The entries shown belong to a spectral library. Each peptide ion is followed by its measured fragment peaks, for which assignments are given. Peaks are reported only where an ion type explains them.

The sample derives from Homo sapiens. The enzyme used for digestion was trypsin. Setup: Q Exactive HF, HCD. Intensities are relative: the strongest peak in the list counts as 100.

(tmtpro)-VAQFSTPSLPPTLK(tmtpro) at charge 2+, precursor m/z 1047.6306
120.081 | 2 imm(F)
200.103 | 1 int AQ
280.166 | 2 int PSL-H2O
296.160 | 2 int PPT
298.176 | 2 int PSL
305.215 | 14 intact tag
376.288 | 11 a1
404.283 | 30 b1
409.245 | 3 int LPPT
451.321 | 29 y1
475.321 | 17 b2
564.405 | 9 y2
575.386 | 4 a3
603.380 | 22 b3
647.445 | 1 y3-H2O
665.453 | 6 y3
722.453 | 6 a4
750.449 | 15 b4
762.507 | 12 y4
809.486 | 2 a5
819.471 | 4 b5-H2O
837.481 | 15 b5
841.549 | 4 y5-H2O
859.559 | 100 y5
910.534 | 4 a6
920.518 | 12 b6-H2O
938.529 | 21 b6
972.649 | 4 y6
1094.617 | 2 a8
1104.613 | 5 b8-H2O
1122.615 | 10 b8
1156.729 | 15 y8
1207.704 | 6 a9
1217.694 | 9 b9-H2O
1235.698 | 10 b9
1257.782 | 1 y9
1344.816 | 1 y10
Conf.: 99%

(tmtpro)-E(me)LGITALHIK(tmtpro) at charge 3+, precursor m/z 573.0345
110.072 | 100 imm(H)
145.097 | 1 int TA-CO
173.092 | 2 int TA
223.156 | 18 int LH-CO
251.150 | 16 int LH
254.151 | 6 int GIT-H2O
272.161 | 1 int GIT
305.215 | 7 intact tag
322.188 | 2 int ALH
351.235 | 25 y3²⁺
364.235 | 2 int LHI
420.278 | 2 a1
423.236 | 2 int TALH
448.273 | 21 b1
451.321 | 92 y1
493.821 | 2 y6²⁺
533.362 | 2 a2
561.358 | 17 b2
564.405 | 71 y2
577.349 | 7 b8²⁺
578.873 | 1 y8²⁺
618.379 | 49 b3
633.894 | 1 b9²⁺
634.394 | 1 b9²⁺ 13C
635.412 | 1 y9²⁺
701.464 | 37 y3
731.464 | 29 b4
832.512 | 21 b5
875.555 | 3 a6
885.531 | 13 b6-H2O
903.549 | 36 b6
986.634 | 5 y6
988.638 | 4 a7
1016.634 | 29 b7
1153.694 | 1 b8
1156.736 | 2 y8
1269.835 | 1 y9
Conf.: 90%

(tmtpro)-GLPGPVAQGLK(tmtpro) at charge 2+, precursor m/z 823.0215
155.082 | 3 int PG
169.134 | 3 int PV-CO
197.129 | 1 int PV
252.134 | 2 int PGP
254.151 | 1 int GPV
268.166 | 2 int LPG
305.215 | 11 intact tag
334.241 | 1 a1
351.203 | 9 int PGPV
362.236 | 55 b1
396.225 | 1 int PVAQ
422.240 | 7 int PGPVA
447.326 | 40 a2
451.320 | 39 y1
475.320 | 100 b2
508.825 | 2 y7²⁺
550.299 | 7 int PGPVAQ
564.405 | 11 y2
572.373 | 3 b3
585.863 | 17 y9²⁺
621.427 | 36 y3
629.395 | 15 b4
642.405 | 2 y10²⁺
731.475 | 3 y4-H2O
732.459 | 8 y4-NH3
749.486 | 17 y4
797.523 | 7 a6
803.500 | 1 y5-NH3
814.016 | 2 p-H2O²⁺
814.508 | 3 p-NH3²⁺
820.523 | 27 y5
825.517 | 13 b6
868.555 | 1 a7
896.555 | 10 b7
919.598 | 2 y6
996.623 | 2 a8
1016.641 | 14 y7
1024.613 | 11 b8
1073.666 | 7 y8
1081.635 | 6 b9
1153.696 | 3 y9-NH3
1166.726 | 2 a10
1170.719 | 64 y9
1194.719 | 7 b10
1283.805 | 3 y10
Conf.: 99%